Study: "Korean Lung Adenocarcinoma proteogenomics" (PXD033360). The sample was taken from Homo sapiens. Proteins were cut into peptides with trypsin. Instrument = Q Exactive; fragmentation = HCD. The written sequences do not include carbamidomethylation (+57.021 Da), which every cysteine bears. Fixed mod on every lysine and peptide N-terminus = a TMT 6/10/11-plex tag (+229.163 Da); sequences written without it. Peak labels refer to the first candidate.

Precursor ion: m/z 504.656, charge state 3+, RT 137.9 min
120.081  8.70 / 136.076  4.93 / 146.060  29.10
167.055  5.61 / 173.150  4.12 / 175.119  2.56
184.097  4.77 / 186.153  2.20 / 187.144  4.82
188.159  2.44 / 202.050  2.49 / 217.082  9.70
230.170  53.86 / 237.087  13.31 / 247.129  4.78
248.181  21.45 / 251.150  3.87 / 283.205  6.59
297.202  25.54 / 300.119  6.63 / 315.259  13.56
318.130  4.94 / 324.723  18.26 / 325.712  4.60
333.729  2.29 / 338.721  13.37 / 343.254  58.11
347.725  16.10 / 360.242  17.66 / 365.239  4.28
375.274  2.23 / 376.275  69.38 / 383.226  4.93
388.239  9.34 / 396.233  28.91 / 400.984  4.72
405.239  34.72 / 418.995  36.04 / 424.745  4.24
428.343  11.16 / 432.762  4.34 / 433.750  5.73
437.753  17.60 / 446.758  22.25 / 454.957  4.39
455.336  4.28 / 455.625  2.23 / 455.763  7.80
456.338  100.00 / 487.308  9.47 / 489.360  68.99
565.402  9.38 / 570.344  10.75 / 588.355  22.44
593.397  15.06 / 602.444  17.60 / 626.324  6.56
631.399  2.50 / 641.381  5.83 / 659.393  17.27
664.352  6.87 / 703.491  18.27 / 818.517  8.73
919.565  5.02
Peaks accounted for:
456.338  b2
376.275  y1
489.360  y2
343.254  b1
230.170  cleaved tag
405.239  b5^2
396.233  b5-18^2
297.202  b3^2
446.758  b6-18^2
703.491  y4
602.444  y3
347.725  b4^2
593.397  b3
315.259  a1
338.721  b4-18^2
428.343  a2
217.082  TD internal
565.402  a3
818.517  y5
455.763  b6^2
300.119  TDT-18 internal
919.565  y6
318.130  TDT internal
251.150  LH internal
Potential peptides:
#1 LLHTDTLLK, probability 99%
Chemical formula: C64[13C]8H124N14[15N]2O18; Bond coverage: 8 of 8; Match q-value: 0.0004; Source protein: E3 ISG15--protein ligase HERC5 (HERC5, Q9UII4); Position in protein: 644-652; Observed mass: 1510.946 Da